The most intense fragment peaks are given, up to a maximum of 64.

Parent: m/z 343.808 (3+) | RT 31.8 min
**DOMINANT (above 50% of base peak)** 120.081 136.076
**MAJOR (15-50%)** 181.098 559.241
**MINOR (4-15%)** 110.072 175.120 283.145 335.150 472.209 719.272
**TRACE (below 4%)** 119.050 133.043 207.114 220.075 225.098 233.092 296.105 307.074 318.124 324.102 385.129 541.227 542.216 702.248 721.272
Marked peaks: 110.072 -> immonium H | 120.081 -> immonium F | 133.043 -> immonium C(cam) | 136.076 -> immonium Y | 175.120 -> y1 | 225.098 -> SH internal | 283.145 -> a2 | 296.105 -> YC(+57.02)-CO internal | 318.124 -> y2-NH3 | 324.102 -> YC(+57.02) internal | 335.150 -> y2 | 385.129 -> C(+57.02)SH internal | 472.209 -> y3 | 541.227 -> y4-H2O | 542.216 -> y4-NH3 | 559.241 -> y4 | 702.248 -> y5-NH3 | 719.272 -> y5
Candidates, best first: {"FYC(+57.02)SHC(+57.02)R": "99%"}
Monoisotopic mass: 1028.3957 Da
Backbone bonds with an ion: 5 of 6
Organism: Homo sapiens

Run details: Organism: Homo sapiens. enzyme=trypsin. Precursors were fragmented using HCD.